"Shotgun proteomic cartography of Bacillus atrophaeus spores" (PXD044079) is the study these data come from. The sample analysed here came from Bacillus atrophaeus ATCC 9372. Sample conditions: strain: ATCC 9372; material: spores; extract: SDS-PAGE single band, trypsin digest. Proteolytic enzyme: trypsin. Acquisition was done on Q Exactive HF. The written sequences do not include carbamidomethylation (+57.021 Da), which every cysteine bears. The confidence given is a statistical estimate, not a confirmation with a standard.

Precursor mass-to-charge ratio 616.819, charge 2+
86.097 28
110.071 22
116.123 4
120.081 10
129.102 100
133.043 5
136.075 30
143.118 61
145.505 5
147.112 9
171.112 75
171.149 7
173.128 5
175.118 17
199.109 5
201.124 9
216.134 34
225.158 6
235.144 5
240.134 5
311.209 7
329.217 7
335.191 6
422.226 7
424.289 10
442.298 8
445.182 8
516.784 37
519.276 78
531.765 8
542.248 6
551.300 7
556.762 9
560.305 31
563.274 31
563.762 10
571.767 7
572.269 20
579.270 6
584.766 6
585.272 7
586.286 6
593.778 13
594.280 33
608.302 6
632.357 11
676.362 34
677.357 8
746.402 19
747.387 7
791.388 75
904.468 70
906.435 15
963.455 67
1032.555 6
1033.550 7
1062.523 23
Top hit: AVVGCNLPSTSK, 0.99
Theoretical neutral mass: 1231.6231 Da
Observed mass: 1231.623 Da
Order not shown by the fragments: A1-V2, T10-S11
Labelled peaks:
  129.102 y1-18
  519.276 y5
  171.112 b2
  963.455 y9
  143.118 a2
  216.134 y2-18
  86.097 immonium L/I
  1062.523 y10
  746.402 y7
  906.435 y8
  632.357 y6
  147.112 y1
  531.765 y10^2
  445.182 internal GCNL
  422.226 y4
  608.302 precursor-17^2
  335.191 y3
  133.043 immonium C(cam)
Probable co-eluting peptide: ISKLDLSETAR (2+, m/z 616.85): y1 175.118, b2 201.124, b3 329.217, b4 442.298, y5 563.274, y6 676.362, y7 791.388, y8 904.468